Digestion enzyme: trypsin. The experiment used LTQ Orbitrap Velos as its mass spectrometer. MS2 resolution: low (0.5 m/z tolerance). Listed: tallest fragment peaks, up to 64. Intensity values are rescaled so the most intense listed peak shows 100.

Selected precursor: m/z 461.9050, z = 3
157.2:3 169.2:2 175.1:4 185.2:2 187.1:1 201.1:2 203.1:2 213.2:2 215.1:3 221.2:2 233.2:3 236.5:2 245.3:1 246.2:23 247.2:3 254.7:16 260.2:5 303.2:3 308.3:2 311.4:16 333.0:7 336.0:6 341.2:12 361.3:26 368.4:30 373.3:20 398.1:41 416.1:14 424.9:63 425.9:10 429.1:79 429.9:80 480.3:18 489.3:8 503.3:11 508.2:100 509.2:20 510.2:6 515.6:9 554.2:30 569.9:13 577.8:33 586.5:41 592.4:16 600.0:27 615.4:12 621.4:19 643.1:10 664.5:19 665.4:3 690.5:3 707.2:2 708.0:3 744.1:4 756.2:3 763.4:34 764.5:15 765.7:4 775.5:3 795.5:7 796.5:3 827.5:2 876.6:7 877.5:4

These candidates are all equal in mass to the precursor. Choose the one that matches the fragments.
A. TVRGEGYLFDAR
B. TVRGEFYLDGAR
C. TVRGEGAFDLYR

Answer: A (TVRGEGYLFDAR).

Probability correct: 0.99
What each peak is: y4 = 508.2 | b8-H2O++ = 429.9 | b7 = 763.4 | y3 = 361.3 | y2 = 246.2 | y4 isotope = 509.2 | b7-H2O++ = 373.3 | y5 = 621.4 | y4++ = 254.7 | y5++ = 311.4 | y10++ = 592.4 | b7 isotope = 764.5 | b10++ = 569.9 | b9-H2O++ = 503.3 | b8 = 876.6 | b8 isotope = 877.5 | y1 = 175.1 | y1-H2O = 157.2 | b2 = 201.1